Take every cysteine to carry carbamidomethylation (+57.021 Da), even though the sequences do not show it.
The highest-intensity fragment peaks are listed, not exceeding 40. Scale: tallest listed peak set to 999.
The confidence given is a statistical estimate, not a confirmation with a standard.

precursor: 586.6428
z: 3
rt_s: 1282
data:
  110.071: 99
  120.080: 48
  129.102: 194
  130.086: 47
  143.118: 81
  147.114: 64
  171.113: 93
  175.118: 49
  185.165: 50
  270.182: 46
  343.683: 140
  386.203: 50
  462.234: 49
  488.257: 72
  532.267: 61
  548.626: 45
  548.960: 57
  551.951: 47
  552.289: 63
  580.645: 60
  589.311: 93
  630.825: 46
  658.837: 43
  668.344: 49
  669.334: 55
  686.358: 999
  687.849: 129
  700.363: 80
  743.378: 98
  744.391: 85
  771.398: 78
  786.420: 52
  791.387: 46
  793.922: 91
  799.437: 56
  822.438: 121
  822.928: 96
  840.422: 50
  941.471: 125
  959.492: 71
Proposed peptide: SKGASTPAASTLPTANGAR
Assignment confidence: 0.99
PTMs: none
Elemental formula: C72H124N24O27
Precursor error: -0.1 ppm
Observed mass: 1756.907 Da
Marked peaks: y1 175.118; y7 2+ 343.683; b9 2+ 386.203; y5 488.257; b6 532.267; parent-H2O 3+ 580.645; y6 589.311; y7-H2O 668.344; y7-NH3 669.334; y7 686.358; b8 700.363; y16 2+ 743.378; b9 771.398; y8 799.437; b10-H2O 840.422; b11-H2O 941.471; b11 959.492

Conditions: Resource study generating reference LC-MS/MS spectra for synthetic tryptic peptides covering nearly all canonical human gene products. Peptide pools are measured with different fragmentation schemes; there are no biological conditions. The sample: run type: standard. The fragmentation method was HCD. Material: synthetic peptides.